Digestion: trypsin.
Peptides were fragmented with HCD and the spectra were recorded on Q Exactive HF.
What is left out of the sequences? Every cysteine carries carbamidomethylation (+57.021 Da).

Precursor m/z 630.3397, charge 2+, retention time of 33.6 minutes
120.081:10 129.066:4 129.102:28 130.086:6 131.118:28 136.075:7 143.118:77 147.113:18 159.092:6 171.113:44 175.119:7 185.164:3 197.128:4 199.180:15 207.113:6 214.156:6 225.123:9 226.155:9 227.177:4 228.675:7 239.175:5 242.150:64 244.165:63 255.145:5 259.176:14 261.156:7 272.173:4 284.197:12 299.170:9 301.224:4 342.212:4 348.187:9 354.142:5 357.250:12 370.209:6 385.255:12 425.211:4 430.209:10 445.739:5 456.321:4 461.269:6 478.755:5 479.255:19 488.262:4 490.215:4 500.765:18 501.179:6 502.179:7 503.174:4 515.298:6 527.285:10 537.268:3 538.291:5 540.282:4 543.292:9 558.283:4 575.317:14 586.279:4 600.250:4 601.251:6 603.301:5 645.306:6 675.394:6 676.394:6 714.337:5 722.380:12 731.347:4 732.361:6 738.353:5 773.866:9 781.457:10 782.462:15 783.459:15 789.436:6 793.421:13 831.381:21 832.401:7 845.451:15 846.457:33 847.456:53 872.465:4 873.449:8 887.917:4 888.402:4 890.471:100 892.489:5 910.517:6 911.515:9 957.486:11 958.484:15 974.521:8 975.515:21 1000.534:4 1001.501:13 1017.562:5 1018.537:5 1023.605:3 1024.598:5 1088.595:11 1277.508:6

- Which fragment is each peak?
  890.471 = y(8), 242.150 = b(3), 129.102 = y(1)-H2O, 147.113 = y(1), 500.765 = y(9)-H2O(2+), 575.317 = y(5), 1001.501 = y(9)-NH3, 793.421 = y(7), 722.380 = y(6), 120.081 = immonium F, 430.209 = int. PAFN, 543.292 = int. PAFNL, 299.170 = int. GIQ, 348.187 = y(3), 873.449 = y(8)-NH3, 261.156 = y(2), 130.086 = y(1)-NH3, 370.209 = b(4), 214.156 = a(3), 461.269 = y(4), 538.291 = b(6), 1018.537 = y(9), 445.739 = y(8)(2+), 558.283 = y(5)-NH3, 129.066 = b(2), 1000.534 = y(9)-H2O, 872.465 = y(8)-H2O, 342.212 = a(4)

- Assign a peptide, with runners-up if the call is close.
  #1 AGIQPAFNLSNK (almost certain)

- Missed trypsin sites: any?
  There are none.

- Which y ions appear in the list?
  y1, y2, y3, y4, y5, y6, y7, y8 and y9.

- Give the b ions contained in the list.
  b2, b3, b4 and b6.